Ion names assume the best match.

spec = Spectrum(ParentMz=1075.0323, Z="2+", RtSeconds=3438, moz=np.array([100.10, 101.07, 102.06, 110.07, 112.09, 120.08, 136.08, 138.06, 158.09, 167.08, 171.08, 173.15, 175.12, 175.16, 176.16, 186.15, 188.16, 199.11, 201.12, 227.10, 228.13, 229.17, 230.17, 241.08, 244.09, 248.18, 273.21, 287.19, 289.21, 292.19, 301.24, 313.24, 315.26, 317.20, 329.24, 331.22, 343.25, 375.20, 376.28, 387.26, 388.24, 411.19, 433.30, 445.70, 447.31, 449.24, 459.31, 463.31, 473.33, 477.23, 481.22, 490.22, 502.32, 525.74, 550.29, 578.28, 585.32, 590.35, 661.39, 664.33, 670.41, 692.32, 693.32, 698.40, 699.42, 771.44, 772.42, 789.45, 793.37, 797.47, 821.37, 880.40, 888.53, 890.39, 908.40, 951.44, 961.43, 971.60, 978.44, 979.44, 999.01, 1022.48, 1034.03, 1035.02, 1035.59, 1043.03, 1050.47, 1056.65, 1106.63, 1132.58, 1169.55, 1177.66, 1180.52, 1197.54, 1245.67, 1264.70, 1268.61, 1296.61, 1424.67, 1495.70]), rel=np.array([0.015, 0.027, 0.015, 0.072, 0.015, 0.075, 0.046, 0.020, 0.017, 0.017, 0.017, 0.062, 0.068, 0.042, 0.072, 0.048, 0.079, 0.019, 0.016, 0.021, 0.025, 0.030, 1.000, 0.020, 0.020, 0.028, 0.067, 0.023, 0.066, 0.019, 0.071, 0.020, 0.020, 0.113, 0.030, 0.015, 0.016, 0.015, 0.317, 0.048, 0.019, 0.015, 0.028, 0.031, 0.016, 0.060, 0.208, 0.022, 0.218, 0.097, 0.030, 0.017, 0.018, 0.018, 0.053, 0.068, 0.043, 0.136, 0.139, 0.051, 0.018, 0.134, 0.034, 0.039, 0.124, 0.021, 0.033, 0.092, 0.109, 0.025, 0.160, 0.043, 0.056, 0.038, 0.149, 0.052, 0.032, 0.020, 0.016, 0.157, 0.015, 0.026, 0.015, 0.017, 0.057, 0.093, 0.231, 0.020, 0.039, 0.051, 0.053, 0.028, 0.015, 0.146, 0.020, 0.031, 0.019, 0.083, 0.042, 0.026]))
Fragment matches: [(376.28, "y1+ +K[+229.1629]"), (317.20, "b1+ +[+229.1629]-S"), (477.23, "b2+ +C[+57.0215]"), (578.28, "b3+ +T"), (692.32, "b4+ +N"), (821.37, "b5+ +E"), (908.40, "b6+ +S"), (979.44, "b7+ +A"), (1050.47, "b8+ +A"), (1197.54, "b9+ +F"), (1296.61, "b10+ +V"), (1424.67, "b11+ +Q"), (1495.70, "b12+ +A"), (590.35, "y3-CH4SO+"), (661.39, "y4-CH4SO+"), (789.45, "y5-CH4SO+"), (1035.59, "y7-CH4SO+"), (1106.63, "y8-CH4SO+"), (1177.66, "y9-CH4SO+"), (1264.70, "y10-CH4SO+"), (890.39, "b6-H2O+"), (961.43, "b7-H2O+"), (1180.52, "b9-NH3+"), (289.21, "a1+"), (449.24, "a2+"), (664.33, "a4+"), (793.37, "a5+"), (880.40, "a6+"), (951.44, "a7+"), (1022.48, "a8+"), (1169.55, "a9+"), (1268.61, "a10+"), (1043.03, "p-CH4SO++"), (375.20, "int FVQ"), (101.07, "imm. Q"), (102.06, "imm. E"), (120.08, "imm. F"), (230.17, "tag ion")]
Plausible peptides:
1. [+229.1629]-SC[+57.0215]TNESAAFVQAM[+15.9949]MK[+229.1629] [50%]
2. [+229.1629]-SC[+57.0215]TNESAAFVQAMM[+15.9949]K[+229.1629] [45%]
Same sequence; the site is what is uncertain.
Neutral mass: 2148.050 Da

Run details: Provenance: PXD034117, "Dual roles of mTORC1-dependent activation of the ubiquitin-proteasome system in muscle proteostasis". The sample is from Mus musculus. Sample details: material: skeletal muscle. Proteins were cut into peptides with trypsin. The experiment used Q Exactive HF as its mass spectrometer.